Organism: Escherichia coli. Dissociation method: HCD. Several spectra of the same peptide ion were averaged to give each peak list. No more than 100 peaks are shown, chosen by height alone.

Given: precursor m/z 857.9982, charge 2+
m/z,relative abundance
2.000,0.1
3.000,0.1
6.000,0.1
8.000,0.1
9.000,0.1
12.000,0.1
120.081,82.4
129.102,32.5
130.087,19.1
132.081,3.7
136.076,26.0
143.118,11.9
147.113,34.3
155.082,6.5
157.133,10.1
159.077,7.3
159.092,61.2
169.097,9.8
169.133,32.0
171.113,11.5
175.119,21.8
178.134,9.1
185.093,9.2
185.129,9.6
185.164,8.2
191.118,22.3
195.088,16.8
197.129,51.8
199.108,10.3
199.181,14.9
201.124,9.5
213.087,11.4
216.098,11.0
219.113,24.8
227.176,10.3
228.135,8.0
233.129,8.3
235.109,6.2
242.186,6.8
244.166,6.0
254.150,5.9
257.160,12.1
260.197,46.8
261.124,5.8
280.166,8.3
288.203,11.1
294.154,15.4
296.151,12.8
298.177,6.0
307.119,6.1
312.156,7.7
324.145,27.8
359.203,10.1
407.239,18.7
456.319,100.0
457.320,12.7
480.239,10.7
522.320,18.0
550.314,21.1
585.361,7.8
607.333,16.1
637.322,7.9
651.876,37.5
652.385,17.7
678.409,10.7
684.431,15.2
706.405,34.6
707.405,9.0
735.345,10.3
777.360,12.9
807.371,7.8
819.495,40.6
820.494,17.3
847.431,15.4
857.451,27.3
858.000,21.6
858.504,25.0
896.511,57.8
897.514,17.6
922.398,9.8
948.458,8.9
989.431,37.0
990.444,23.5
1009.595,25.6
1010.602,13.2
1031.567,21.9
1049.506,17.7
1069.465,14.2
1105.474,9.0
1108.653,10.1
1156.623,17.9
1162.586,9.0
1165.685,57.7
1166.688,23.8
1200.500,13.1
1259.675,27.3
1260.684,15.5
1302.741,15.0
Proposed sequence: LLWHGVLPDVEPVIK - 99%
Modifications: none | Chemical formula: C83H131N19O20 | Matched intensity: 65% | Bond coverage: 11 of 14 | From protein: Shikimate dehydrogenase (NADP(+)) (aroE, P15770) | Location: 250-264
Matched peaks: 129.102 y1-H2O; 130.087 y1-NH3; 147.113 y1; 159.092 Imm-W; 169.133 PV-CO internal; 185.093 PD-CO internal; 195.088 HG internal; 197.129 PV internal; 199.181 a2; 213.087 PD internal; 227.176 b2; 242.186 y2-H2O; 260.197 y2; 294.154 HGV internal; 296.151 WH-CO internal; 312.156 PDV internal; 324.145 WH internal; 407.239 HGVL internal; 456.319 y4; 457.320 y4 isotope; 480.239 WHGV internal; 522.320 a4; 550.314 b4; 585.361 y5; 607.333 b5; 637.322 PDVEPV internal; 651.876 y12++; 652.385 y12++ isotope; 678.409 a6; 684.431 y6; 706.405 b6; 707.405 b6 isotope; 819.495 b7; 820.494 b7 isotope; 858.000 prec++; 858.504 prec++ isotope; 896.511 y8; 897.514 y8 isotope; 1009.595 y9; 1010.602 y9 isotope; 1031.567 b9; 1108.653 y10; 1165.685 y11; 1166.688 y11 isotope; 1259.675 b11; 1260.684 b11 isotope; 1302.741 y12